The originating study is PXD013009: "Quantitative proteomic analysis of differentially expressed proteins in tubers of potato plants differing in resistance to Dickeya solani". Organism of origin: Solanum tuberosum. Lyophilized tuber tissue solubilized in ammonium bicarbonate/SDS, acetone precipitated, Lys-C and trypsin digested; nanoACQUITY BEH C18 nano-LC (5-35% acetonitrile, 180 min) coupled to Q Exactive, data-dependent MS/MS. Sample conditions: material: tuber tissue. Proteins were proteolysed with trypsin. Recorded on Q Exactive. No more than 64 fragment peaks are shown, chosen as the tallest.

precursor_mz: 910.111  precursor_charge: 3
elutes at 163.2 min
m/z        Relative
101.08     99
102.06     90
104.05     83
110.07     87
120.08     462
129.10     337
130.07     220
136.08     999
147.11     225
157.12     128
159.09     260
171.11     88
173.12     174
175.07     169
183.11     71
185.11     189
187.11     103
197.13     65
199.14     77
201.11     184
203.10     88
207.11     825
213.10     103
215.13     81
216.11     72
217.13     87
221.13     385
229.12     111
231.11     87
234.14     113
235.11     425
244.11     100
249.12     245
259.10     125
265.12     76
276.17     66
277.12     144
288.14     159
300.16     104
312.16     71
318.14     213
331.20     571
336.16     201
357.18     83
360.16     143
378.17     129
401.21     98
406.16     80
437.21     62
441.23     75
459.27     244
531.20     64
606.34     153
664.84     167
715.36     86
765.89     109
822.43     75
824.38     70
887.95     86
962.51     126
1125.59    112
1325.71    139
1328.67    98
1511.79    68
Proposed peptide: AYTFETVEEFWSLYDQIFKPSK - highly likely
Molecular formula: C131H182N26O38 | Monoisotopic mass: 2727.3108 Da | Intensity explained: 52% | Backbone bonds with an ion: 7 of 21 | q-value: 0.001 | Order taken from the database: A1-Y2, F4-F10, S12-L13, Y14-K19, S21-K22
Assignments:
y2	234.14
y3	331.20
y9	1125.59
y11	1325.71
y12	1511.79
b2	235.11
b3	336.16
b3-18	318.14
a2	207.11
internal-TF-28	221.13
internal-TF-18	231.11
internal-TF	249.12
internal-YT	265.12
internal-FK	276.17
internal-DQI	357.18
internal-TFE	378.17
internal-EEF	406.16
E immonium	102.06
F immonium	120.08
Y immonium	136.08
W immonium	159.09